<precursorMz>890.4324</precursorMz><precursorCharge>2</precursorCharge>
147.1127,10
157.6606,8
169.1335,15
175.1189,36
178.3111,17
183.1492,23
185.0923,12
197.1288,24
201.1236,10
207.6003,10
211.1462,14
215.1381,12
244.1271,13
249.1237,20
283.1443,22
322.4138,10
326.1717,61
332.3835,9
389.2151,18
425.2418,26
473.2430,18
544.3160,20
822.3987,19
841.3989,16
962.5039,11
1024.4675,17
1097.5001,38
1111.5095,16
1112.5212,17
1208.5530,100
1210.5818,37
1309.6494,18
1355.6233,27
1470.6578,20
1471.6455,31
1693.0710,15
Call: VPIDFPSGGYSGVDVDR
Conf.: very strong, 99%
Alternatives: none close
Mods: none
Calculated mass: 1778.8475 Da
Error: +1.5 ppm
Intensity explained: 50%
Bonds covered: 8 of 16
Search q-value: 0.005
Neutral mass: 1778.850 Da
Residues the ladder does not order: V1-P2, G8-D14, V15-D16
Peak labels:
y1	175.1189
y3	389.2151
y10	1024.4675
y11	1111.5095
y12	1208.5530
y13	1355.6233
y14	1470.6578
b2	197.1288
b4	425.2418
a2	169.1335
PID internal	326.1717
PIDF internal	473.2430
y11 iso1	1112.5212

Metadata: The protease here was trypsin. The measurements were made on Orbitrap Fusion Lumos.